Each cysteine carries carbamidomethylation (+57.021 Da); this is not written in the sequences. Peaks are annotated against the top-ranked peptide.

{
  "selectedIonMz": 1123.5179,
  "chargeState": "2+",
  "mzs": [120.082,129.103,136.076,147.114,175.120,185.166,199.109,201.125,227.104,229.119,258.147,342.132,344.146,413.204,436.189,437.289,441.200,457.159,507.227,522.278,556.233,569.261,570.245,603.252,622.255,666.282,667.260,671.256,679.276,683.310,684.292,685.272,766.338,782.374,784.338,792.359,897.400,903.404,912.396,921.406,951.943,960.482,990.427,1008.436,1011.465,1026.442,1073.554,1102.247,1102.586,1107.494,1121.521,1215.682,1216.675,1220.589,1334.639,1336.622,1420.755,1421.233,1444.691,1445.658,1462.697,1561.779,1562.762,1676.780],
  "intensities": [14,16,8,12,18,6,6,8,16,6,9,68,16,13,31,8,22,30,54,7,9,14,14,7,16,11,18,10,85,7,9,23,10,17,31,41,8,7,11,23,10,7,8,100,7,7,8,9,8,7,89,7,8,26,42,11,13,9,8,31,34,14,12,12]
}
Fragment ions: [(147.11, "y1 +K"), (436.19, "y3 +CE"), (507.23, "y4 +A"), (622.26, "y5 +D"), (679.28, "y6 +G"), (792.36, "y7 +I"), (921.41, "y8 +E"), (1008.44, "y9 +S"), (1121.52, "y10 +I"), (1220.59, "y11 +V"), (1334.64, "y12 +N"), (1462.70, "y13 +Q"), (1561.78, "y14 +V"), (1676.78, "y15 +D"), (951.94, "y17^2 +PE"), (229.12, "b2 +LD"), (344.15, "b3 +D"), (441.20, "b4 +P"), (570.25, "b5 +E"), (685.27, "b6 +D"), (784.34, "b7 +V"), (912.40, "b8 +Q"), (1026.44, "b9 +N"), (129.10, "y1-H2O"), (258.15, "y2-H2O"), (990.43, "y9-H2O"), (1444.69, "y13-H2O"), (1445.66, "y13-NH3"), (667.26, "b6-H2O"), (766.34, "b7-H2O"), (1107.49, "b10-H2O"), (201.13, "a2"), (413.20, "a4"), (199.11, "internal PE-CO"), (227.10, "internal PE"), (342.13, "internal DPE"), (457.16, "internal DDPE"), (569.26, "internal PEDVQ")]
Peptide call: LDDPEDVQNVISEIGDACEK
Posterior probability: 99%
Molecular formula: C92H148N24O39S | Monoisotopic mass: 2245.0056 Da | Explained intensity: 80% | Cleavages seen: 17 of 19 | Stretches of unproven order: L1-D2, C18-E19

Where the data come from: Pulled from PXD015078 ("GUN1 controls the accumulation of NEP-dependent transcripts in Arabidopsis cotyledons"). In terms of species, the sample is from Arabidopsis thaliana. Conditions of this sample: strain: Col-0; genotype: wild type; material: seedlings (cotyledons); treatment: lincomycin; time: 6 days after sowing; extract: soluble protein fraction. Protein digestion was performed with trypsin. Spectrometer: Q Exactive.